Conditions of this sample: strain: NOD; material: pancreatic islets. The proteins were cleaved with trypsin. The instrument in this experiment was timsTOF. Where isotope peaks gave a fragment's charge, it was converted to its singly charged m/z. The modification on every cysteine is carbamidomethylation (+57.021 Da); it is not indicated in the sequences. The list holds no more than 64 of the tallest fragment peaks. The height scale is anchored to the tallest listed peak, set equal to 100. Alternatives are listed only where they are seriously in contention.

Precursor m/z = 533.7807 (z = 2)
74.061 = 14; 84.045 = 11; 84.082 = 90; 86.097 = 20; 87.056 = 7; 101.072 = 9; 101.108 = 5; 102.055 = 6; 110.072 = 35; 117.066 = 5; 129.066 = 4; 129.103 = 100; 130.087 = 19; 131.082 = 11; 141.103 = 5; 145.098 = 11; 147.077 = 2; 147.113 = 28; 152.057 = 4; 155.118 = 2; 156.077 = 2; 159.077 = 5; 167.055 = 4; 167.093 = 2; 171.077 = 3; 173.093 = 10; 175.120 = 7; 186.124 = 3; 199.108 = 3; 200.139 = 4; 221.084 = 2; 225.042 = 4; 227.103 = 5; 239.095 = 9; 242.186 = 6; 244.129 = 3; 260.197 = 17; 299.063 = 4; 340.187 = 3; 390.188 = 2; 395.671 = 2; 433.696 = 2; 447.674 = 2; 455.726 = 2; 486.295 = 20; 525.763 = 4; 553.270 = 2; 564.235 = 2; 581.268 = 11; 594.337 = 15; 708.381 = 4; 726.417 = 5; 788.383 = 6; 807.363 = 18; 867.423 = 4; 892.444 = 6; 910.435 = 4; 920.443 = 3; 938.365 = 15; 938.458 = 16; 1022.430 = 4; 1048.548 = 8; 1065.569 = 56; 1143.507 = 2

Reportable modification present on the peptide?
No.

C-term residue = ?
Residue: lysine (K).

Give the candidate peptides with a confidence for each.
{"KADEHPELK": "99%"}

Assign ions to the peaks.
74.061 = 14 [?]; 84.045 = 11 [Imm-E-H2O]; 84.082 = 90 [Imm-K-NH3]; 86.097 = 20 [Imm-L/I]; 87.056 = 7 [?]; 101.072 = 9 [?]; 101.108 = 5 [a1]; 102.055 = 6 [Imm-E]; 110.072 = 35 [Imm-H]; 117.066 = 5 [?]; 129.066 = 4 [?]; 129.103 = 100 [y1-H2O]; 130.087 = 19 [y1-NH3]; 131.082 = 11 [?]; 141.103 = 5 [?]; 145.098 = 11 [?]; 147.077 = 2 [?]; 147.113 = 28 [y1]; 152.057 = 4 [?]; 155.118 = 2 [?]; 156.077 = 2 [?]; 159.077 = 5 [?]; 167.055 = 4 [?]; 167.093 = 2 [?]; 171.077 = 3 [?]; 173.093 = 10 [?]; 175.120 = 7 [?]; 186.124 = 3 [?]; 199.108 = 3 [?]; 200.139 = 4 [b2]; 221.084 = 2 [?]; 225.042 = 4 [?]; 227.103 = 5 [?]; 239.095 = 9 [?]; 242.186 = 6 [y2-H2O]; 244.129 = 3 [?]; 260.197 = 17 [y2]; 299.063 = 4 [?]; 340.187 = 3 [internal PEL]; 390.188 = 2 [?]; 395.671 = 2 [b7-NH3²⁺]; 433.696 = 2 [?]; 447.674 = 2 [?]; 455.726 = 2 [?]; 486.295 = 20 [y4]; 525.763 = 4 [?]; 553.270 = 2 [a5]; 564.235 = 2 [b5-NH3]; 581.268 = 11 [b5]; 594.337 = 15 [?]; 708.381 = 4 [?]; 726.417 = 5 [?]; 788.383 = 6 [?]; 807.363 = 18 [b7]; 867.423 = 4 [y7]; 892.444 = 6 [?]; 910.435 = 4 [?]; 920.443 = 3 [b8]; 938.365 = 15 [?]; 938.458 = 16 [y8]; 1022.430 = 4 [?]; 1048.548 = 8 [?]; 1065.569 = 56 [?]; 1143.507 = 2 [?]